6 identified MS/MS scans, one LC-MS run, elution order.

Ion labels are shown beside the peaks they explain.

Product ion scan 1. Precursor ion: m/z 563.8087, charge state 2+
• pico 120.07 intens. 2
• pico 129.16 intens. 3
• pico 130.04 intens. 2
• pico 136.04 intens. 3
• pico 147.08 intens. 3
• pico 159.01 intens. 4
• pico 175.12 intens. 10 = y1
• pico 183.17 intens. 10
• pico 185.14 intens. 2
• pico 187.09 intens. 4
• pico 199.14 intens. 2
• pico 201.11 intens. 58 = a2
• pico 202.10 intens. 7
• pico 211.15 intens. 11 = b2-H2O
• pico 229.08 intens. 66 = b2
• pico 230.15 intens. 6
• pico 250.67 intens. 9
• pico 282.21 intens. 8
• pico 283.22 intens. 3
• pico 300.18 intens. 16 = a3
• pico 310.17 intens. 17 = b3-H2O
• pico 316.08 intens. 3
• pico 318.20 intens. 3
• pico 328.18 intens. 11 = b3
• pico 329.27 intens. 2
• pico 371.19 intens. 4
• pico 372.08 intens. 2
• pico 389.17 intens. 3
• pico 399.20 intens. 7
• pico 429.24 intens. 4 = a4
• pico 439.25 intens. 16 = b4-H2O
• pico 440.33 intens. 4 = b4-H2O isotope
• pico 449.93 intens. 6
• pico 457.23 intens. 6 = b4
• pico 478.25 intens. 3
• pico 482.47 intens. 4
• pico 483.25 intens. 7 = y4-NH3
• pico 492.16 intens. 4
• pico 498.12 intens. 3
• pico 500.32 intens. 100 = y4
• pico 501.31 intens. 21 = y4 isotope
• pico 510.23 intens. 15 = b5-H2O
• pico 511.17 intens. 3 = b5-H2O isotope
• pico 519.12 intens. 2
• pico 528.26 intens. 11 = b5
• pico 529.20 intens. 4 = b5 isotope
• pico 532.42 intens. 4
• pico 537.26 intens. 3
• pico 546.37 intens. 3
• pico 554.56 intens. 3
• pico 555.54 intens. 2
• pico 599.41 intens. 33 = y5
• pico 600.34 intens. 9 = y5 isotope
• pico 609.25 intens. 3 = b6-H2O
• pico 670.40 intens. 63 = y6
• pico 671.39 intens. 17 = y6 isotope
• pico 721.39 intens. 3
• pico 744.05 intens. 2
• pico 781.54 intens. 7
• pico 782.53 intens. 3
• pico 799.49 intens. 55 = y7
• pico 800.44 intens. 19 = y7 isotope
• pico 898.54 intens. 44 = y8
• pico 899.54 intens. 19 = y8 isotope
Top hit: EVVEAVPLDR
Confidence: high, 99%
Competing matches: none found
Modifications: none
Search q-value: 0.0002

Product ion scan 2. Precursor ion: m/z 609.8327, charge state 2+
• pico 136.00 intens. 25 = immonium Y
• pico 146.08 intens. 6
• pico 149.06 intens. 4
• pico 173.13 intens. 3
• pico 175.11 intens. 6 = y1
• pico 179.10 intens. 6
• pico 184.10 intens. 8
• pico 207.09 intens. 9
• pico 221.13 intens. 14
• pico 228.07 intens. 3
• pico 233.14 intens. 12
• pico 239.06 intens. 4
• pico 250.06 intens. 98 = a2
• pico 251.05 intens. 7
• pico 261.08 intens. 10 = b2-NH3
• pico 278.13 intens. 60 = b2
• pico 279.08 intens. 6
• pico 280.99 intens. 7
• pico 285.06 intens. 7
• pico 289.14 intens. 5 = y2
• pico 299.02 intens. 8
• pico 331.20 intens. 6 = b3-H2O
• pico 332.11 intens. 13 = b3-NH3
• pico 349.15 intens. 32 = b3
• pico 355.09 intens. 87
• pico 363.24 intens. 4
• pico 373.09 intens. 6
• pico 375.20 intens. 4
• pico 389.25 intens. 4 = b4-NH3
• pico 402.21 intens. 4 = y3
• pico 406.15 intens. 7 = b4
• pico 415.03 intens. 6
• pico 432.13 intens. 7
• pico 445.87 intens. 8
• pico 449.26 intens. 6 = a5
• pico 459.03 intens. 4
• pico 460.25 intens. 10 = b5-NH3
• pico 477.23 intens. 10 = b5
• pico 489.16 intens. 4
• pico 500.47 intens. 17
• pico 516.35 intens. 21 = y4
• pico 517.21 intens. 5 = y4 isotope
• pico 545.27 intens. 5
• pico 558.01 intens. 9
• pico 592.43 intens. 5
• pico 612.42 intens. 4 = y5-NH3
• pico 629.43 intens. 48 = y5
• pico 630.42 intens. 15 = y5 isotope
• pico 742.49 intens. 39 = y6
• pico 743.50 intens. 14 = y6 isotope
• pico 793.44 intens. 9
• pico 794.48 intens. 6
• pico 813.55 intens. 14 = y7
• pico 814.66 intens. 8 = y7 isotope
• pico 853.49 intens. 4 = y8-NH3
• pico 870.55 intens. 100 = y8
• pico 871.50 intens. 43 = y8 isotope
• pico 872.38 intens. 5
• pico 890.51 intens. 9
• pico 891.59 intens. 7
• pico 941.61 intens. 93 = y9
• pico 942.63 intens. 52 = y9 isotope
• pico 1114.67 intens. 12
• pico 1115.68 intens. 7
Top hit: NYAGAIINLNR
Confidence: high, 99%
Competing matches: none found
Modifications: none
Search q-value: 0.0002

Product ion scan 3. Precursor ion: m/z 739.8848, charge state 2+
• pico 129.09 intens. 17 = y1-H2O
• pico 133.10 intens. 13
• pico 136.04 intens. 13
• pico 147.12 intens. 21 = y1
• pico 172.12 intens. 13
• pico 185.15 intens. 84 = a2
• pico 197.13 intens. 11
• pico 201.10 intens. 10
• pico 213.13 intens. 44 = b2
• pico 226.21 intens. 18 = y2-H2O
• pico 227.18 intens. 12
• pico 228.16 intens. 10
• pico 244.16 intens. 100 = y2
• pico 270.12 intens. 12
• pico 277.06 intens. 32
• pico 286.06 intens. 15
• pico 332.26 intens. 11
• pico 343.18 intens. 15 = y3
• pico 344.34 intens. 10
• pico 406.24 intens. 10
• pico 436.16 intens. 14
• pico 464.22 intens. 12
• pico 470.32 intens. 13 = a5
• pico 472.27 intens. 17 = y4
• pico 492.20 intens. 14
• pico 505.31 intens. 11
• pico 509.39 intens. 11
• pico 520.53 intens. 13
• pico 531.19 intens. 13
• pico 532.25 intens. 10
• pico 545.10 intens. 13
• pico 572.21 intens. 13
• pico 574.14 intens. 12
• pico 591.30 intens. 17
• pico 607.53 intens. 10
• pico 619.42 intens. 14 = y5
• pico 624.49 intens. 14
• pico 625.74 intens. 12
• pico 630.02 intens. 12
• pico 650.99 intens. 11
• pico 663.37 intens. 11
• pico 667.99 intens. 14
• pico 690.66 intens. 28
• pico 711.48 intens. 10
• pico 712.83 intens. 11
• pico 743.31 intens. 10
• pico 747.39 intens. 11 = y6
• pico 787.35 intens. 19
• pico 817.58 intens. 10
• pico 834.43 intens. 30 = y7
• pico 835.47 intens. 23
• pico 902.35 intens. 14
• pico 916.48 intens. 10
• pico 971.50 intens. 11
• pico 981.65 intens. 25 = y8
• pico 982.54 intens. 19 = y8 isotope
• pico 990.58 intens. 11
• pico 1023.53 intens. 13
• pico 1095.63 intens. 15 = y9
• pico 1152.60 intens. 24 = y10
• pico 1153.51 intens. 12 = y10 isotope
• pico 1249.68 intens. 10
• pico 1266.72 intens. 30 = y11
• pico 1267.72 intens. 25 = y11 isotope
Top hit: VLNGNFSQFEVPK
Confidence: high, 99%
Competing matches: none found
Modifications: none
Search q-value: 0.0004

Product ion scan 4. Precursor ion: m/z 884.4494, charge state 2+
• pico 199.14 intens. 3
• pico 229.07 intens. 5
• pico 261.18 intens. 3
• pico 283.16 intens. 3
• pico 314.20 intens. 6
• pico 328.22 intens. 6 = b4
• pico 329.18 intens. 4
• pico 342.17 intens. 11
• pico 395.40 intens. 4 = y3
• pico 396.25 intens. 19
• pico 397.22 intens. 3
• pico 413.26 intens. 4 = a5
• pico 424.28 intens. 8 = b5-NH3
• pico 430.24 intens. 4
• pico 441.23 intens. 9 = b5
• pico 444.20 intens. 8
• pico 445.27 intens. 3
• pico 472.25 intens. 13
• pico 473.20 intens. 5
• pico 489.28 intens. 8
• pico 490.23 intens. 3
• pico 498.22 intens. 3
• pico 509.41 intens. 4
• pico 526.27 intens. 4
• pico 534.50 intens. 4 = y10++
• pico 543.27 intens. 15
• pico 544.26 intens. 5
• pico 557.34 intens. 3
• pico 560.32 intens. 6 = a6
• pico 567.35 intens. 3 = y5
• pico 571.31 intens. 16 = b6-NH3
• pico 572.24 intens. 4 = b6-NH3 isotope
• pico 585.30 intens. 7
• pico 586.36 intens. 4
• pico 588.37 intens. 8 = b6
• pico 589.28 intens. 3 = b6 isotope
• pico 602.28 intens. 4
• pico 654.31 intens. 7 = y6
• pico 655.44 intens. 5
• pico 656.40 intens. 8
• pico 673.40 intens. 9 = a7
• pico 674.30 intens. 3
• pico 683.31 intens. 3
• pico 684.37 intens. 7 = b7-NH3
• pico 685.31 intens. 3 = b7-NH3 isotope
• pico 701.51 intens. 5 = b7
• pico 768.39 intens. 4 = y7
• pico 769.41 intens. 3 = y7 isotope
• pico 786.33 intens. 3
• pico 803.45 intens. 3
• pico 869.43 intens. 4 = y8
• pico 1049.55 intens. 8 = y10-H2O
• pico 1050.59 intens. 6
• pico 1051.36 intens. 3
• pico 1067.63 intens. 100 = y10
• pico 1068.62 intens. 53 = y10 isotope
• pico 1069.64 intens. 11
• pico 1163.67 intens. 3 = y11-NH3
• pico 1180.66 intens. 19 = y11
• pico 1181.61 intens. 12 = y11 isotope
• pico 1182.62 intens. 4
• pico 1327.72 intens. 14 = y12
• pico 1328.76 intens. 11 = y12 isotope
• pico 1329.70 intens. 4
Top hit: VGGNLFIPTTNSGDFTK
Confidence: high, 99%
Competing matches: none found
Modifications: none
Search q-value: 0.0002

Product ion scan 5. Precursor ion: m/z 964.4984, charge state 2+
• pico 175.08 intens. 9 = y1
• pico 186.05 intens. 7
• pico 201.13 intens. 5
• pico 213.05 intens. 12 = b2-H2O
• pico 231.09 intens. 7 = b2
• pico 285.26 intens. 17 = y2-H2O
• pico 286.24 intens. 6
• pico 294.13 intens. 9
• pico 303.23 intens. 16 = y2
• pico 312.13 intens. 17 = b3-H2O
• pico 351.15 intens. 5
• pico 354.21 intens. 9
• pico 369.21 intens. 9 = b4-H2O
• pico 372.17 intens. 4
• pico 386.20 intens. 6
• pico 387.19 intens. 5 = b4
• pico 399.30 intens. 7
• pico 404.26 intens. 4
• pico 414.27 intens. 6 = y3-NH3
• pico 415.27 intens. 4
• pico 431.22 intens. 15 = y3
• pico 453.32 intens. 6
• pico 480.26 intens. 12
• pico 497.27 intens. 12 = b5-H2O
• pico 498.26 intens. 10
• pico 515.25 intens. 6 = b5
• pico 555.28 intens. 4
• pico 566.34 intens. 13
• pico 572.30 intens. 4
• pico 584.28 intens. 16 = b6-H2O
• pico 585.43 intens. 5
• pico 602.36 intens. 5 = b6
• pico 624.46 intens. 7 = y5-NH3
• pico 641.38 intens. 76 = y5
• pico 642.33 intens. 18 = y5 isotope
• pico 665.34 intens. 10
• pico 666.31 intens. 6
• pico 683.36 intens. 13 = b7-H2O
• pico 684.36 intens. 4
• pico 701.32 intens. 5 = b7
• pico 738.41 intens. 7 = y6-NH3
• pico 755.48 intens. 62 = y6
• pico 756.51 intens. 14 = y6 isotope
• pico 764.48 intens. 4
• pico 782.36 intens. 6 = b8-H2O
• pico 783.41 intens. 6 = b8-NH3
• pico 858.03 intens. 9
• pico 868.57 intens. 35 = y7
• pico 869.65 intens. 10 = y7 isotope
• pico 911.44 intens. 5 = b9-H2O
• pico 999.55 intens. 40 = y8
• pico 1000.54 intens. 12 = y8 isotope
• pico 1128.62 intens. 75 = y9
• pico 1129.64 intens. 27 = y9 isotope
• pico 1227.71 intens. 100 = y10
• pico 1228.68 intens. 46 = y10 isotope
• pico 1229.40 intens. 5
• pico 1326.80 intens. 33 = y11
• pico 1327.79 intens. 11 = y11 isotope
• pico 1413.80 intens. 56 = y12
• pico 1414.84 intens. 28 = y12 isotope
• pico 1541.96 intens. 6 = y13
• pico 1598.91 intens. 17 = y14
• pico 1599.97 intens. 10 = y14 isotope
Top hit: ETVGQSVVEMLNPIQQR
Confidence: high, 99%
Competing matches: none found
Modifications: none
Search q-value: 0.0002

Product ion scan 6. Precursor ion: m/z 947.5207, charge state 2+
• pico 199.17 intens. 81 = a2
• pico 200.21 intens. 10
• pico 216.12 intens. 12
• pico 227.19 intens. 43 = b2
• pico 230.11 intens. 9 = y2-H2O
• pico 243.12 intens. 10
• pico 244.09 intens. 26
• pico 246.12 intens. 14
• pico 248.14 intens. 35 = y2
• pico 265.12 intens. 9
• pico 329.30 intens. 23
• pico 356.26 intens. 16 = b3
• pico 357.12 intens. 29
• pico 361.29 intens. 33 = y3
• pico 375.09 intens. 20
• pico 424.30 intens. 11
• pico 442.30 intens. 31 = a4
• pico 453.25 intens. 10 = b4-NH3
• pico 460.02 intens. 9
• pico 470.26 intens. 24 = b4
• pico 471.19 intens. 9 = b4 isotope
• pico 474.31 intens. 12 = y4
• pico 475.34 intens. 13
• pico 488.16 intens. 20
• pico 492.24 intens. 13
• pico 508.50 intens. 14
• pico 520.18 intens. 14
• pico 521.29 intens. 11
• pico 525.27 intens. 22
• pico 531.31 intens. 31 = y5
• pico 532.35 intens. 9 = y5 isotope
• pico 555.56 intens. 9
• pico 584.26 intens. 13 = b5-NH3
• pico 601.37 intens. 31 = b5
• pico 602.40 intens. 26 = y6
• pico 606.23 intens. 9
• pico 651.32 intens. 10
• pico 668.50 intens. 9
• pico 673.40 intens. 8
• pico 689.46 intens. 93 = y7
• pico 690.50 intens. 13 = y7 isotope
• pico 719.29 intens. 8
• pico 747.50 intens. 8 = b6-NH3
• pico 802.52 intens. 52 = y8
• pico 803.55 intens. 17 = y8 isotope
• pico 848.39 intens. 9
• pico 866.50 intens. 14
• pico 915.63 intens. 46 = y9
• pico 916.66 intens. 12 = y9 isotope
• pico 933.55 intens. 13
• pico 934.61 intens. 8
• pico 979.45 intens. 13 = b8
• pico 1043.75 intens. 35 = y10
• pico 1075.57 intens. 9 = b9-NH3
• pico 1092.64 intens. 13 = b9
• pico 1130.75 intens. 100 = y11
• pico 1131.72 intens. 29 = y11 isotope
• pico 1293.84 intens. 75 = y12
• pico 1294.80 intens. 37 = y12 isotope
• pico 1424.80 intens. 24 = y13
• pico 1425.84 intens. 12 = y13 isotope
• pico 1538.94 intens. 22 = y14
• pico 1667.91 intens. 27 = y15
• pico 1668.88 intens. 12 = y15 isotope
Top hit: IIENMYSQLISAGIITK
Confidence: high, 99%
Competing matches: none found
Modifications: none
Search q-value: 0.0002

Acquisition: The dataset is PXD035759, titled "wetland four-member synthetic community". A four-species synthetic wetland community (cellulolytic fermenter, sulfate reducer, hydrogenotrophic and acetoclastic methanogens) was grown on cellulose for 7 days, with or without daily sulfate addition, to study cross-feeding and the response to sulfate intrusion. Conditions of this sample: organism: Ruminiclostridium cellulolyticum + Desulfovibrio vulgaris + Methanospirillum hungatei + Methanosaeta concilii; strain: H10 + Hildenborough + JF-1 + GP6; material: cells (quad-culture cell pellet); medium: modified VM medium with 10 g/L cellulose. Protein digestion was performed with trypsin. The measurements used LTQ Orbitrap Elite as the mass spectrometer and HCD for fragmentation. MS2 resolution: low (0.5 m/z tolerance).